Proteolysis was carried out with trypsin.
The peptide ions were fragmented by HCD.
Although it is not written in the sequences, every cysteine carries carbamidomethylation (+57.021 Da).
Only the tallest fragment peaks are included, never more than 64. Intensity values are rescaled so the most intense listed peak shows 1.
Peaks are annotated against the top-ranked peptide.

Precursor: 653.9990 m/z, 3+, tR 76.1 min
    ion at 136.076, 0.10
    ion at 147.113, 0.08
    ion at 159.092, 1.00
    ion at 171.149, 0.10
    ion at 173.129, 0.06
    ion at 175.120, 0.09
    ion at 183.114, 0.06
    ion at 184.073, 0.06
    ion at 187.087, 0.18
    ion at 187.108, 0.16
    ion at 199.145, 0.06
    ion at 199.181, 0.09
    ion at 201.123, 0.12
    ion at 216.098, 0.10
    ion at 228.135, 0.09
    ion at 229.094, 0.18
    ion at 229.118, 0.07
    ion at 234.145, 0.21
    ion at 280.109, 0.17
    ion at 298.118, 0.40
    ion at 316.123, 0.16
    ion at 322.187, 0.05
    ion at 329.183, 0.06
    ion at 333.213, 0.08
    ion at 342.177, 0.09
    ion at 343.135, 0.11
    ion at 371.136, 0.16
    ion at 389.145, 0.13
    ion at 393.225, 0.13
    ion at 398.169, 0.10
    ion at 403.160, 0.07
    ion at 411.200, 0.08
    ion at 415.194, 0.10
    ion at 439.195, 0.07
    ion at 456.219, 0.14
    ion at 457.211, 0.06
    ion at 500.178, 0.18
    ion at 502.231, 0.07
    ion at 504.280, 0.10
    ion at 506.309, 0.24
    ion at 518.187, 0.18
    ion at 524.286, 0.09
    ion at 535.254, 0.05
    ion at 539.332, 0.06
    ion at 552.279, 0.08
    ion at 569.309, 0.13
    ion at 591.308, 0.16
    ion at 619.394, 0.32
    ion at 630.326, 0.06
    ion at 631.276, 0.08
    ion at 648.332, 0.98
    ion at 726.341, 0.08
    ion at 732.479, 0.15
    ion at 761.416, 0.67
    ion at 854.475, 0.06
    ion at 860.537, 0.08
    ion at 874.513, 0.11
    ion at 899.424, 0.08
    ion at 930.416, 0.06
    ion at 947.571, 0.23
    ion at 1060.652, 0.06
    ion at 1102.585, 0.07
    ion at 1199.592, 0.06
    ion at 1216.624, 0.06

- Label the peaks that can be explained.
  y1 +K at 147.113; y2 +S at 234.145; y3 +V at 333.213; y5 +GN at 504.280; y6 +S at 591.308; y7 +G at 648.332; y8 +I at 761.416; y9 +L at 874.513; y11 +NN at 1102.585; y12 +N at 1216.624; b3 +(ac)-SWS at 403.160; b4 +D at 518.187; b5 +I at 631.276; b10 at 1199.592; y7-H2O at 630.326; b2-H2O at 298.118; b4-H2O at 500.178; b6-H2O at 726.341; internal-VS at 187.108; internal-DI-CO at 201.123; internal-IN at 228.135; internal-NN at 229.094; internal-DI at 229.118; internal-GSGN at 316.123; internal-INN at 342.177; internal-NNN at 343.135; internal-WSD-H2O at 371.136; internal-WSD at 389.145; internal-INNN at 456.219; internal-WSDI at 502.231; imm(W) at 159.092

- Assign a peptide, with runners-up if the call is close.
  (ac)-SWSDIINNNLIGSGNVSK
Conf.: 99%
Likely co-fragmented peptide: VVSQENNGAISQLILAFR (3+, m/z 653.70): y1 at 175.120; b2 at 199.145; y2 at 322.187; y3 at 393.225; y4 at 506.309; y5 at 619.394; y6 at 732.479; y7 at 860.537; b9 at 899.424; y8 at 947.571; y9 at 1060.652